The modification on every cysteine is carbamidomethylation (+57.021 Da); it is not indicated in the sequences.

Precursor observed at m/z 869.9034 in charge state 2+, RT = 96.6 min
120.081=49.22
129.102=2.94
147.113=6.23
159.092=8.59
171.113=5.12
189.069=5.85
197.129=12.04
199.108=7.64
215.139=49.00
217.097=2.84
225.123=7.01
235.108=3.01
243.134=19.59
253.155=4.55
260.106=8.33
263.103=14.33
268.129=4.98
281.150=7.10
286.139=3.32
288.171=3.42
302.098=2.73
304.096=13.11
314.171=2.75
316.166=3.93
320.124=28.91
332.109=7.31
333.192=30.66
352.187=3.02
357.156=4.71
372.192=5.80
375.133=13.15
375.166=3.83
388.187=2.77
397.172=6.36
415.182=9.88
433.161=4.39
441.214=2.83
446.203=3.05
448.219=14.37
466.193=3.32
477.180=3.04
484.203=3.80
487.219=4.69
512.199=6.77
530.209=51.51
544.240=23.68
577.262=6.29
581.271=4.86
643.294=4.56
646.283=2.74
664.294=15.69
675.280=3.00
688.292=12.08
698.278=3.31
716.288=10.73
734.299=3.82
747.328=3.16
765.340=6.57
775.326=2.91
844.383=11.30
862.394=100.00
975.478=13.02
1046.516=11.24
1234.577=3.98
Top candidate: ELFDGMAIPTSEDWK
Confidence: 99%
Calculated monoisotopic mass: 1737.7920 Da | Precursor error: +0.1 ppm | Matched intensity: 84% | Precursor neutral mass: 1737.792 Da
Ion assignments: [(120.081, "imm F"), (129.102, "y1-H2O"), (147.113, "y1"), (159.092, "imm W"), (171.113, "internal-PT-CO"), (189.069, "internal-GM"), (199.108, "internal-PT"), (215.139, "a2"), (225.123, "b2-H2O"), (235.108, "internal-FD-CO"), (243.134, "b2"), (260.106, "internal-GMA"), (263.103, "internal-FD"), (268.129, "internal-PTS-H2O"), (286.139, "internal-PTS"), (304.096, "internal-DGM"), (316.166, "y2-NH3"), (320.124, "internal-FDG"), (332.109, "internal-SED"), (333.192, "y2"), (372.192, "b3-H2O"), (375.133, "internal-DGMA"), (415.182, "internal-PTSE"), (448.219, "y3"), (487.219, "b4-H2O"), (530.209, "internal-PTSED"), (544.240, "b5-H2O"), (577.262, "y4"), (646.283, "y5-H2O"), (664.294, "y5"), (675.280, "b6-H2O"), (716.288, "internal-PTSEDW"), (747.328, "y6-H2O"), (765.340, "y6"), (844.383, "y7-H2O"), (862.394, "y7"), (975.478, "y8"), (1046.516, "y9"), (1234.577, "y11")]

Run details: Taxon: Staphylococcus aureus. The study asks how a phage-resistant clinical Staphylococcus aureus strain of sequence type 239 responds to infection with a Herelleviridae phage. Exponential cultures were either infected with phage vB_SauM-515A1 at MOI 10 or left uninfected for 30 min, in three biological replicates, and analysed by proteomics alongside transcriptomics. Sample conditions: strain: SA191REV (sequence type 239); material: cells; medium: LB. Digestion: trypsin. The measurements were made on Q Exactive HF.